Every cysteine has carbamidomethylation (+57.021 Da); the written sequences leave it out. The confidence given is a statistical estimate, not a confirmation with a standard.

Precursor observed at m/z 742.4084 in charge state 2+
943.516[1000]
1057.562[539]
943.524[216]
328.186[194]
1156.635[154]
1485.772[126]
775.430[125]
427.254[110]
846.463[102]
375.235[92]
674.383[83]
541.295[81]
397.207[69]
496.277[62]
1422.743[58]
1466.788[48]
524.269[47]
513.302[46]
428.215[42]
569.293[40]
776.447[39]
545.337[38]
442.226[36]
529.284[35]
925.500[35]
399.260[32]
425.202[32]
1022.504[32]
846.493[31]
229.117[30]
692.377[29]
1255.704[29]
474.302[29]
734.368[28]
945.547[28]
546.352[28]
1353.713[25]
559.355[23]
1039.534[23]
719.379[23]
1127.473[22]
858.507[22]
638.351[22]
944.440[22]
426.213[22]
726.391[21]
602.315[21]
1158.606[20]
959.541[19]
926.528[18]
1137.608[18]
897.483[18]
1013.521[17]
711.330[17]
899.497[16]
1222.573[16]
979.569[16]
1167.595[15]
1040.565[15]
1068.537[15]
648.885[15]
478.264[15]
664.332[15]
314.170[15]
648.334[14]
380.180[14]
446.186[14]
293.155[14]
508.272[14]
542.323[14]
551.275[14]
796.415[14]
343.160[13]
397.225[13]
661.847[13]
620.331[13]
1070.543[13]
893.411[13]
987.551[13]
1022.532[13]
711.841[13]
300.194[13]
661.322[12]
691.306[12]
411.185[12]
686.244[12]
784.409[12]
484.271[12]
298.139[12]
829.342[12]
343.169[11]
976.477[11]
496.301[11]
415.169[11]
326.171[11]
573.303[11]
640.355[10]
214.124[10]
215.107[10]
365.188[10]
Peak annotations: {"375.24": "y3", "474.30": "y4", "545.34": "y5", "674.38": "y6", "775.43": "y7", "846.46": "y8", "943.52": "y9", "1057.56": "y10", "529.28": "y10 2+", "1156.64": "y11", "1255.70": "y12", "229.12": "b2", "328.19": "b3", "427.25": "b4", "541.30": "b5", "638.35": "b6", "925.50": "y9-H2O", "1353.71": "y13-NH3", "524.27": "b5-NH3", "620.33": "b6-H2O", "300.19": "a3", "399.26": "a4", "513.30": "a5", "314.17": "int DVV", "428.22": "int DVVN", "569.29": "int PATEAV"}
Best match: IDVVNPATEAVISR
Estimated probability: 99%
PTMs: none; Theoretical neutral mass: 1482.8042 Da; Mass error: -1.3 ppm; Share of listed intensity explained: 46%; Bonds covered: 10 of 13; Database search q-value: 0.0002; Source protein: Lactaldehyde dehydrogenase (aldA, P25553); Location: 24-37; Protein's organism: Escherichia coli; Cleavage: one end was not made by the enzyme; Residues the ladder does not order: I1-D2, I12-R14

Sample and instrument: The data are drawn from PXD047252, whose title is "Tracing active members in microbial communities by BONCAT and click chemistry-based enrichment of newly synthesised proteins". Organisms in this study: Saccharomyces cerevisiae and Escherichia coli str. K-12 substr. W3110. Sample details: extract: newly synthesised protein eluate (amino acid-blocked streptavidin beads). Proteolytic enzyme: trypsin. These spectra were measured on Bruker Daltonics timsTOF series.